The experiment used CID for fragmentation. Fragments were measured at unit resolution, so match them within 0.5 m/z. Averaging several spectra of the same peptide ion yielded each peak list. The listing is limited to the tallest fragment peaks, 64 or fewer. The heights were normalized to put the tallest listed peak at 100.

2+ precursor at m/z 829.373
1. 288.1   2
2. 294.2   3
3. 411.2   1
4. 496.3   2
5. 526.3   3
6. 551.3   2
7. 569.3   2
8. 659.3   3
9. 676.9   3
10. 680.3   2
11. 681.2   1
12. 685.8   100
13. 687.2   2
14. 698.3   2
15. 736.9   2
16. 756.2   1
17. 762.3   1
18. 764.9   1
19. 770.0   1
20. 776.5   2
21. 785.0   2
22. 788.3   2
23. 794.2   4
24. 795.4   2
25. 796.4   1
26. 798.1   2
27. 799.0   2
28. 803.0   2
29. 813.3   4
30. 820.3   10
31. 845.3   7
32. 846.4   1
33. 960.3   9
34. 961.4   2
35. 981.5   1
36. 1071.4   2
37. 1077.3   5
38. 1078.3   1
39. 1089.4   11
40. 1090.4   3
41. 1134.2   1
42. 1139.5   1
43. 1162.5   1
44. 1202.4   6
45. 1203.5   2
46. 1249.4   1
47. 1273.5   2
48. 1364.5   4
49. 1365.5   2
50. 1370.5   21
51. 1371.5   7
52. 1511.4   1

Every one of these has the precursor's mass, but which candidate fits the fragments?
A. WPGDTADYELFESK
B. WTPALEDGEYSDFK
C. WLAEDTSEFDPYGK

Select B (WTPALEDGEYSDFK). Looking at matched b and y ions, we get 4 for A, 19 for B and 2 for C.

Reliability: 99%
Matched peaks: y2 (294.2) | b5-H2O (551.3) | y5 (659.3) | y12-H2O++ (676.9) | b6-H2O (680.3) | b6-H2O M+1 (681.2) | y12++ (685.8) | y6 (788.3) | b7 (813.3) | prec-H2O++ (820.3) | y7 (845.3) | y7 M+1 (846.4) | y8 (960.3) | y8 M+1 (961.4) | y9 (1089.4) | y9 M+1 (1090.4) | y10 (1202.4) | y10 M+1 (1203.5) | b12 (1364.5) | b12 M+1 (1365.5) | y12 (1370.5) | y12 M+1 (1371.5)